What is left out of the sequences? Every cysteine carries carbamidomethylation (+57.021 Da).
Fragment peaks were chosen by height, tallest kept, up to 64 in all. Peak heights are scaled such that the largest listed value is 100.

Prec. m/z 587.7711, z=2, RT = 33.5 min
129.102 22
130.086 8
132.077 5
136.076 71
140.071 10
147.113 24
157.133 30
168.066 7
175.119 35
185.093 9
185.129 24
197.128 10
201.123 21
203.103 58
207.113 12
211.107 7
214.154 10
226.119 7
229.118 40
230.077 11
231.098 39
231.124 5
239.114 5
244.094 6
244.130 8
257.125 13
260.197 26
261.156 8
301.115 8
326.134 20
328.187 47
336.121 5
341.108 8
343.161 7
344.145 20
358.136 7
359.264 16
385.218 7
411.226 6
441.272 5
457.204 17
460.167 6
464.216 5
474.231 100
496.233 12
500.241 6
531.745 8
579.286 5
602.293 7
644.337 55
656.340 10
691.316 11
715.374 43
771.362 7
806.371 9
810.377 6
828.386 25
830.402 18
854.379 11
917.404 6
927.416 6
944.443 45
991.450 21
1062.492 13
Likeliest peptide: TENDAGIPSDR 0.99
Modifications: none; Elemental formula: C46H75N15O21; Theoretical neutral mass: 1173.5262 Da; Intensity explained: 39%; Bond coverage: 6 of 10; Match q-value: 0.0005; Neutral mass: 1173.528 Da; Order not shown by the fragments: T1-E2, G6-I7, P8-D10
Assignments:
y1+	175.119
y4+	474.231
y6+	644.337
y7+	715.374
y8+	830.402
y9+	944.443
b2+	231.098
b4+	460.167
y4-NH3+	457.204
y9-NH3+	927.416
y9-NH3++	464.216
a2+	203.103
internal DAG	244.094
internal NDA	301.115
internal NDAG	358.136

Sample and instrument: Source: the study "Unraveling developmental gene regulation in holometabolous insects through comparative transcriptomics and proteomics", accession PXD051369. Taxon: Bombyx mori. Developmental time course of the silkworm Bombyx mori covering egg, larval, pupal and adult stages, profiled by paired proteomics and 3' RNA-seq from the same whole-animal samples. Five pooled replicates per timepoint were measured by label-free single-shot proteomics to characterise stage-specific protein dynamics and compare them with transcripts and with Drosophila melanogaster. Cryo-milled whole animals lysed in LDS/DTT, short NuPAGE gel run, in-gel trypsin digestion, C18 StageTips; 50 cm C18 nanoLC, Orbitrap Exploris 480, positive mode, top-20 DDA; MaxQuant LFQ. Recorded for this sample: material: whole animal; time: egg, freshly laid (white); stage: egg. The proteins underwent trypsin digestion. The spectra come from Orbitrap Exploris 480, and fragmentation was by HCD.